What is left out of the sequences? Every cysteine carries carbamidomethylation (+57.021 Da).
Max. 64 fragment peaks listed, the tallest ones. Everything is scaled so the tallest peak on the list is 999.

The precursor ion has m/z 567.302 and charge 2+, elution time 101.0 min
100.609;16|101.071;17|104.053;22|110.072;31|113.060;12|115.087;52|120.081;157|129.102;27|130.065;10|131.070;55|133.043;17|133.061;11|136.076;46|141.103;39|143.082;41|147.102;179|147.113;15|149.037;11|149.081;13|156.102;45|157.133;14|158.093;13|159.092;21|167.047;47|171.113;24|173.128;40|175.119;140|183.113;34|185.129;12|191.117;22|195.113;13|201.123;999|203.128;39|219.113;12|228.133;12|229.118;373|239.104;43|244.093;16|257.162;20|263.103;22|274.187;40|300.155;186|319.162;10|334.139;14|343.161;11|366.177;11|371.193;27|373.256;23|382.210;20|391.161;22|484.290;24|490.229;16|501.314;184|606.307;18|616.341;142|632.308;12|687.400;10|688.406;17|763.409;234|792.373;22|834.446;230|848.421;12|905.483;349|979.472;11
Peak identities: y1 (175.119), y2 (274.187), y3 (373.256), y4 (501.314), y5 (616.341), y6 (763.409), y6^2 (382.210), y7 (834.446), y8 (905.483), b2 (229.118), b3 (300.155), b4 (371.193), y1-NH3 (158.093), y2-NH3 (257.162), y4-NH3 (484.290), a2 (201.123), int(AA-CO) (115.087), int(AA) (143.082), int(IA-CO) (157.133), int(IA) (185.129), int(AF-CO) (191.117), int(AF) (219.113), int(QV) (228.133), int(DQ) (244.093), int(FD) (263.103), int(AFD) (334.139), int(DQV) (343.161), int(FDQ) (391.161), int(FDQV) (490.229), Q immonium (101.071), F immonium (120.081)
Leading candidate: DIAAFDQVVR
Estimated confidence: confident, 99%
Mods: none; Theoretical neutral mass: 1132.5877 Da; Matched intensity: 79%; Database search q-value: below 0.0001; Protein match: Nephrocystin 3-like N-terminal domain-containing protein (CHLRE_01g039500v5, A0A2K3E799); Location: 176-185; Species: Chlamydomonas reinhardtii; Neutral mass: 1132.589 Da; Stretches of unproven order: D1-I2

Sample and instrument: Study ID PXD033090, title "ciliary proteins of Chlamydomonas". The sample comes from Chlamydomonas reinhardtii. Experimental condition: strain: 21gr (CC-1690, mt+); genotype: wild type; material: cilia. The protein sample was treated with trypsin for digestion. Note that the data were acquired on Q Exactive HF with HCD fragmentation.